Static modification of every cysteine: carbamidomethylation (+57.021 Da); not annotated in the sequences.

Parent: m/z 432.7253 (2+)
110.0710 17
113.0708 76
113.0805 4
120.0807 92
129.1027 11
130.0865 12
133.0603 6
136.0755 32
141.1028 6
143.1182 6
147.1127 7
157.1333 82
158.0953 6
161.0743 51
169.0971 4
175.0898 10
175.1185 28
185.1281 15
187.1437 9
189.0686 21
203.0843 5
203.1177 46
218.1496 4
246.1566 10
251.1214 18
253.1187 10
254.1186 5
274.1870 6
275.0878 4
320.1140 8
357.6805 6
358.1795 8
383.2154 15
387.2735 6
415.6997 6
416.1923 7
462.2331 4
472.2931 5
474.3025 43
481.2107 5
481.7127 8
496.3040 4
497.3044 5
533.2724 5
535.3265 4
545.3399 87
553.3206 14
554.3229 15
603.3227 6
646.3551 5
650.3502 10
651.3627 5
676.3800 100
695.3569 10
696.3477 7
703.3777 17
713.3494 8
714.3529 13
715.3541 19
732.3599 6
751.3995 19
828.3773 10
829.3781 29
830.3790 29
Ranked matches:
1. GMMASLVR 0.99
PTMs: none
Elemental formula: C35H65N11O10S2
Precursor mass error: +0.4 ppm
From protein: Collagen type VI alpha 6 chain (Col6a6, D3ZL10)
Position in protein: 1777-1784
Organism: Rattus norvegicus
Precursor neutral mass: 863.436 Da
Order not fixed by the main ion series: G1-M2
Identified fragments: 161.0743 -> a2 | 175.1185 -> y1 | 189.0686 -> b2 | 274.1870 -> y2 | 387.2735 -> y3 | 474.3025 -> y4 | 545.3399 -> y5 | 676.3800 -> y6

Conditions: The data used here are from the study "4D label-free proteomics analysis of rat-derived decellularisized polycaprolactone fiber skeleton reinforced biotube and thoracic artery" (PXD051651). Sample species: Rattus norvegicus. Experimental condition: material: decellularized polycaprolactone fiber reinforced biotube. The proteins were cleaved with trypsin. The measurements used Orbitrap Fusion as the mass spectrometer and HCD for fragmentation.